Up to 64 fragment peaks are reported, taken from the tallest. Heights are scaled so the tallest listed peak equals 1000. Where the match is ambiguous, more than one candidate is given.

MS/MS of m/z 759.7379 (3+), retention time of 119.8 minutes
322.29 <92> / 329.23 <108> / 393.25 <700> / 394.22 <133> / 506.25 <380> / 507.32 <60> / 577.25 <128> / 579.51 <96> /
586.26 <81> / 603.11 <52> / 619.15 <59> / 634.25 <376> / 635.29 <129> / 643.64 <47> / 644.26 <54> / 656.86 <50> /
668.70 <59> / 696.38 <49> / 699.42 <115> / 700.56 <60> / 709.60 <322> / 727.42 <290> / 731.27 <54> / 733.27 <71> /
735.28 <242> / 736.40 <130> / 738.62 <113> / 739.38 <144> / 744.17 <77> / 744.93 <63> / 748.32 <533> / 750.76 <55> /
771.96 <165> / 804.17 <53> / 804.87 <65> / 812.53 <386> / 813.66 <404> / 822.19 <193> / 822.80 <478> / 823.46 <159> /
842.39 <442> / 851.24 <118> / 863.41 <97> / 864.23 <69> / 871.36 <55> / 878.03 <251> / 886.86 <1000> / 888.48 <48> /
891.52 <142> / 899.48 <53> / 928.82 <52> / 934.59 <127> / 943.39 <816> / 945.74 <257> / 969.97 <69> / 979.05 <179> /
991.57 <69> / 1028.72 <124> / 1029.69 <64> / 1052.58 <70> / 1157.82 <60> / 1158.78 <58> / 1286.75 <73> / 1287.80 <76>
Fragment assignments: y2 +M[+15.9949]R = 322.29, y3 +A = 393.25, y4 +I = 506.25, y5 +A = 577.25, y6 +G = 634.25, y7 +T = 735.28, y8 +Q = 863.41, y9 +Q = 991.57, y13++ = 733.27, b4 = 586.26, b5 +L = 699.42, b6 +I = 812.53, b7 +S = 899.48, b8 +E = 1028.72, b9++ +E = 579.51, b10 +E = 1286.75, b12++ +QQ = 771.96, b13++ +T = 822.80, b14++ +G = 851.24, b15++ +A = 886.86, b16++ +I = 943.39, b13-H2O++ = 813.66, y3 13C = 394.22, y4 13C = 507.32, y6 13C = 635.29, b5 13C = 700.56, y7 13C = 736.40, y8 13C = 864.23, b8 13C = 1029.69
Peptide matches: {"[+229.1629]-AALTLISEEEQQTGAIAM[+15.9949]R": "99%"}
Molecular formula: C93[13C]4H166N25[15N]O34S
Calculated mass: 2276.1885 Da
Share of listed intensity explained: 60%
Bond coverage: 14 of 18
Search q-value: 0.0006
Precursor neutral mass: 2276.192 Da
Order not fixed by the main ion series: A1-T4, M18-R19

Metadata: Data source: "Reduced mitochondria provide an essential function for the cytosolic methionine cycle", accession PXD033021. The sample originates from Paratrimastix pyriformis. Sample details: material: cells; tmt channels: differential centrifugation subcellular fractions (LOPIT). The digest was prepared with trypsin. Acquisition: CID on Orbitrap Fusion. Low-resolution MS/MS; allow 0.5 m/z on fragment masses.